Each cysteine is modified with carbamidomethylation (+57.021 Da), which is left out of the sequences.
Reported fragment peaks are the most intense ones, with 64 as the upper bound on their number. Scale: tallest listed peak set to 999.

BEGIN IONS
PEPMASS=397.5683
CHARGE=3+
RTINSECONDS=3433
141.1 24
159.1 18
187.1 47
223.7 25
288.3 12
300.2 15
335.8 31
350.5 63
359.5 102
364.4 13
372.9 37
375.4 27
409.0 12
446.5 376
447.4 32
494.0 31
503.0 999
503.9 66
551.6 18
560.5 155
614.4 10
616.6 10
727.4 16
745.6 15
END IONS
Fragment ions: y3 +SLR at 375.4; y4++ +A at 223.7; y6 +GI at 616.6; y7++ +K at 372.9; y9++ +LF at 503.0; y9+++ at 335.8; y10++ +D at 560.5; b2 +AD at 187.1; b7 at 745.6; y9-H2O++ at 494.0; y4 or y8++ at 446.5
Interpretation: ADLFKGIASLR [0.99]
PTMs: none
Monoisotopic mass: 1189.6819 Da
Error: +1.0 ppm
Cleavages seen: 6 of 10
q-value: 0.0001

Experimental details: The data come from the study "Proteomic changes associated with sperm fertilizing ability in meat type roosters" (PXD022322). The material is from Gallus gallus. Protease used: trypsin. Analysis was carried out on LTQ Orbitrap Velos. Fragment m/z values are accurate only to about 0.5.